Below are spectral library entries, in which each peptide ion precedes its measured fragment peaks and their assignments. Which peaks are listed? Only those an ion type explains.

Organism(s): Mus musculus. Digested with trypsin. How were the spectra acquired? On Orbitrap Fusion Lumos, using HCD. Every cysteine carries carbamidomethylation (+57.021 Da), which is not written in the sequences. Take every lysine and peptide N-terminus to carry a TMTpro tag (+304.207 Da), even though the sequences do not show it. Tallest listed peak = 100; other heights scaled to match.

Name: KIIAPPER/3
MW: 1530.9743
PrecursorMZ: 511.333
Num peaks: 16
158.092 7 y1-NH3
175.119 100 y1
305.215 10 intact tag
324.156 12 int PPE
369.263 35 b1^2
384.188 11 y3-NH3
401.216 7 y3
425.805 47 b2^2
481.241 38 y4-NH3
482.347 49 b3^2
498.268 59 y4
517.866 100 b4^2
569.306 32 y5
682.390 29 y6
795.475 37 y7
1034.721 7 b4
Probability: 0.99